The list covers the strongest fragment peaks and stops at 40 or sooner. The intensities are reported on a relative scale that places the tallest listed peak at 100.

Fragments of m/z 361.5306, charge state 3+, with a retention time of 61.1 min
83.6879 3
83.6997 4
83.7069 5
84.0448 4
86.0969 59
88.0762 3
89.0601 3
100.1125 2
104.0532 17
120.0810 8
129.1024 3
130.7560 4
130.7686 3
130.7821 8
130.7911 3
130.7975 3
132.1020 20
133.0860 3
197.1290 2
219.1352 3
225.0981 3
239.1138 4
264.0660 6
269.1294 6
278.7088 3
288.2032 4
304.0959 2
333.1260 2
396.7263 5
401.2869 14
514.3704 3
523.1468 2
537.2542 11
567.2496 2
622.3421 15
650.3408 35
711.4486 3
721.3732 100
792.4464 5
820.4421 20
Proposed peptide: NRHEIAVML
Confidence: high
Modifications: none | Elemental formula: C46H79N15O13S | Calculated monoisotopic mass: 1081.5702 Da | Intensity explained: 72% | Bond coverage: 5 of 8 | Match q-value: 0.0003 | From protein: 26S proteasome non-ATPase regulatory subunit 10 (PSMD10, O75832) | Residues: 117-125 | Species: Homo sapiens | Precursor neutral mass: 1081.570 Da
Peak labels: 132.10 is y1 | 537.25 is b4 | 269.13 is b4++ | 650.34 is b5 | 721.37 is b6 | 820.44 is b7 | 622.34 is a5 | 792.45 is a7 | 84.04 is E-H2O immonium | 86.10 is L/I immonium | 104.05 is M immonium

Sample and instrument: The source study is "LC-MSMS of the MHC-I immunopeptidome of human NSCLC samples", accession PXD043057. Sample source (organism): Homo sapiens. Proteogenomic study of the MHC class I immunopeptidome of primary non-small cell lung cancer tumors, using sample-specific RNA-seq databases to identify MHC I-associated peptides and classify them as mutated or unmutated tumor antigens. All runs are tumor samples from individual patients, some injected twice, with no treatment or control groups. Sample conditions: material: lung tumor tissue; clinical group: non-small cell lung carcinoma; extract: MHC class I immunoprecipitation (W6/32), eluted peptides. No protease was added before measurement. What were the spectra measured on? orbitrap.